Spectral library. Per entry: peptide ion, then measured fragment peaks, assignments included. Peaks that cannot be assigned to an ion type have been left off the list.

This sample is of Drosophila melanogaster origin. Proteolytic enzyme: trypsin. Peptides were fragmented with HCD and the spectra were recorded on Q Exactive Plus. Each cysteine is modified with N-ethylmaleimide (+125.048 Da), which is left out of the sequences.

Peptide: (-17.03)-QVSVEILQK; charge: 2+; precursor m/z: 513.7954
72.082	24	Imm-V
84.045	4	a1
84.081	17	Imm-K-NH3
86.097	100	Imm-L/I
101.071	2	Imm-Q
101.108	1	Imm-K
102.055	4	Imm-E
129.102	15	y1-H2O
130.086	13	y1-NH3
147.113	21	y1
183.113	6	a2
211.108	1	b2
257.161	2	y2-H2O
258.145	7	y2-NH3
275.171	3	y2
280.129	1	b3-H2O
298.140	3	b3
316.150	2	int SVE
369.213	3	a4
379.198	3	b4-H2O
388.255	4	y3
397.208	3	b4
501.340	5	y4
526.252	2	b5
612.373	2	y5-H2O
630.382	15	y5
729.452	2	y6
816.481	2	y7
Match confidence: 0.99

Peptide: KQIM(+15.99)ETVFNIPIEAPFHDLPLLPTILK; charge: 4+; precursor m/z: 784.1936
215.137	1	int TI
260.197	4	y2
262.116	15	int FN
294.181	3	int LPT-H2O
312.192	3	int LPT
314.171	1	int IEA
325.187	1	int NIP
340.187	6	int PIE
361.187	2	int VFN
365.184	3	b6-H2O++
370.245	2	b3
373.281	2	y3
374.188	2	b6++
411.224	9	int PIEA
414.718	3	b7-H2O++
423.721	1	b7++
425.277	2	int LLPT
447.805	2	y8++
497.212	2	int PFHD
497.257	3	b8++
517.282	1	b4
545.769	2	b9-NH3++
554.279	6	b9++
571.382	21	y5
602.309	1	b10-NH3++
610.300	2	int PFHDL
610.822	12	b10++
630.390	3	y11++
638.708	14	y17+++
646.323	3	b5
655.347	2	int PIEAPF
684.466	4	y6
729.360	4	b6-H2O
747.370	6	b6
752.452	10	y13++
782.444	3	b7-CH4SO
787.970	10	y14++
828.424	3	b7-H2O
843.486	4	y15-H2O++
846.439	31	b7
852.490	11	y15++
894.603	21	y8
909.031	8	y16++
929.513	1	b8-CH4SO
948.561	2	y17-H2O++
957.559	100	y17++
993.508	13	b8
1007.685	5	y9
1014.104	3	y18++
1043.556	5	b9-CH4SO
1071.123	2	y19++
1089.536	1	b9-H2O
1090.531	3	b9-NH3
1107.551	39	b9
1122.712	5	y10
1203.607	2	b10-NH3
1220.635	12	b10
1259.774	3	y11
1406.847	1	y12
1503.894	9	y13
Match confidence: 0.99

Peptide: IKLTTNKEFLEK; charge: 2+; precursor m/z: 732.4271
120.081	4	Imm-F
129.102	100	y1-H2O
130.087	10	y1-NH3
147.113	20	y1
216.098	2	int TN
225.160	3	b2-NH3
242.187	23	b2
258.145	14	y2-H2O
276.156	10	y2
337.261	6	b3-H2O
355.270	11	b3
371.230	4	y3-H2O
389.241	5	y3
536.309	5	y4
555.297	5	y9++
602.836	3	y10-H2O++
611.837	31	y10++
654.386	2	b6-NH3
659.379	7	b11++
665.353	5	y5
666.883	5	y11-H2O++
667.378	5	y11-NH3++
675.885	29	y11++
723.421	21	precursor-H2O++
793.449	3	y6
907.489	8	y7
1008.538	12	y8
1075.623	4	b9
1109.586	24	y9
1188.704	9	b10
1204.660	2	y10-H2O
1222.669	37	y10
1317.752	5	b11
Match confidence: 0.99

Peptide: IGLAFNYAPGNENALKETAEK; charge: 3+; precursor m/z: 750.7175
171.113	9	b2
226.119	9	int APG
242.150	12	int GLA
242.186	7	int LK
250.120	3	int NY-CO
258.144	4	y2-H2O
262.119	9	int FN
276.156	5	y2
278.114	7	int NY
284.197	18	b3
327.239	7	a4
333.157	5	int AFN
349.151	7	int NYA
355.234	7	b4
389.219	8	int GLAF
425.182	9	int FNY
448.240	4	y4
496.220	5	int AFNY
577.281	4	y5
599.319	6	b6-NH3
652.329	4	y12++
691.850	3	y13-H2O++
692.347	7	y13-NH3++
700.855	100	y13++
705.379	6	y6
736.374	56	y14++
817.905	17	y15++
818.465	4	y7
866.415	3	y16-NH3++
874.926	19	y16++
948.461	19	y17++
983.978	10	y18++
1003.543	4	y9
1069.035	6	y20++
1303.653	4	y12
1383.675	4	y13-NH3
1400.704	39	y13
1471.735	4	y14
Match confidence: 0.99